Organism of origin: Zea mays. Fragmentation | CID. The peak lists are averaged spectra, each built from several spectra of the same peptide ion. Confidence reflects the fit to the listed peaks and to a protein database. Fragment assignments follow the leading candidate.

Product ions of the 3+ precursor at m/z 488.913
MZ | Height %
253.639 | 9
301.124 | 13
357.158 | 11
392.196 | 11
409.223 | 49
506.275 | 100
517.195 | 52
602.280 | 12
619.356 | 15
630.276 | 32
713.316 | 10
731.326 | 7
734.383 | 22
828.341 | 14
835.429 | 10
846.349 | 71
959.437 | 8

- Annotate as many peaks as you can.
  409.223: y3, 506.275: y4, 253.639: y4(2+), 619.356: y5, 734.383: y6, 835.429: y7, 301.124: b2, 517.195: b4, 630.276: b5, 731.326: b6, 846.349: b7, 959.437: b8, 392.196: y3-NH3, 713.316: b6-H2O, 357.158: b6-H2O(2+), 828.341: b7-H2O, 602.280: a5

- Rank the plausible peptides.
  HYTDITDLPPHR (confidence 99%)

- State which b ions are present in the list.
  b2, b4, b5, b6, b7 and b8.

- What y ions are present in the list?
  y3, y4, y5, y6 and y7.

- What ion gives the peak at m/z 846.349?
  It is b7 at m/z 846.349: the first 7 residues (HYTDITD), charge 1+.